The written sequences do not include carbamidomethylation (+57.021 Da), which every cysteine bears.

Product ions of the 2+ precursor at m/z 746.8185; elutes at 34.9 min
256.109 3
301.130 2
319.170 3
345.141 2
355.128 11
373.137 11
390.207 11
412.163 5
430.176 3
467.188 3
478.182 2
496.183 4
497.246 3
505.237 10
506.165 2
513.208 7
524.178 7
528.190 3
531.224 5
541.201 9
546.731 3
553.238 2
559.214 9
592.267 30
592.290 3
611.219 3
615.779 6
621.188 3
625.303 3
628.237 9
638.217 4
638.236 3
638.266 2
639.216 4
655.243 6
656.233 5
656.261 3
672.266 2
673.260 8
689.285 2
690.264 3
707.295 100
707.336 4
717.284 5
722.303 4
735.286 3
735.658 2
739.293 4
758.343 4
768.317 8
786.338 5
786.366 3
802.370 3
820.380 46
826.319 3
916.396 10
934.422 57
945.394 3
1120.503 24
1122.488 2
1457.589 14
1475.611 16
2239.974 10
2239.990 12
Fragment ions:
mz,ion
301.130,internal-WN
345.141,a3+
355.128,b3-H2O+
373.137,b3+
390.207,y3+
430.176,internal-DQW
505.237,y4+
531.224,a4+
541.201,b4-H2O+
559.214,b4+
592.267,y5+
615.779,y10-H2O++
655.243,b5-H2O+
656.233,b5-NH3+
673.260,b5+
689.285,y6-H2O+
690.264,y6-NH3+
707.295,y6+
758.343,a6+
786.338,b6+
802.370,y7-H2O+
820.380,y7+
934.422,y8+
1120.503,y9+
Rank 1: EDQWNIDSDTNR [99%]
Mods: none
Formula: C60H89N19O26
Monoisotopic mass: 1491.6226 Da

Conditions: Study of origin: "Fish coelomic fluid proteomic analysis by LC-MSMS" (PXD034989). The peptides result from digestion with trypsin. What were the spectra measured on? timsTOF Pro.